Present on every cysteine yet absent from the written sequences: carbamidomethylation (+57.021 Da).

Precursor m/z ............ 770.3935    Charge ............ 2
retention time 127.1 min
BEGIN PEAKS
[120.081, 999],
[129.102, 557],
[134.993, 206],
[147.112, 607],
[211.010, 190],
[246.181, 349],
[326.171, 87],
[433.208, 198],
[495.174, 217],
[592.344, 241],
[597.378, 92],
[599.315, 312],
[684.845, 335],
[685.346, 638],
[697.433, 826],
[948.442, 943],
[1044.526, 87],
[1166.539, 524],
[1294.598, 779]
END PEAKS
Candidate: VREVDSFDFAQVK
Match probability: 0.90
Calculated monoisotopic mass: 1538.7729 Da
Observed mass: 1538.772 Da
Peaks accounted for: 120.081 immonium F, 129.102 y1-H2O, 147.112 y1, 246.181 y2, 592.344 y5, 599.315 b5, 948.442 b8, 1166.539 b10, 1294.598 b11

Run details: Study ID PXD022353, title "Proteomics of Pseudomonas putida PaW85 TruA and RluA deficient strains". The sample originates from Pseudomonas putida KT2440. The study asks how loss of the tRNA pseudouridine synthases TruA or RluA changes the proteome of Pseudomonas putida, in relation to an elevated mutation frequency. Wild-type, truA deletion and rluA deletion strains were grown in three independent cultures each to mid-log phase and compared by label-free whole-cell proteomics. Sample conditions: strain: PaW85 (KT2440 isogenic); material: whole cells; genotype: wild type; medium: M9 glucose + casamino acids; time: mid-log phase. Protein cleavage by trypsin. MS instrument: LTQ Orbitrap XL.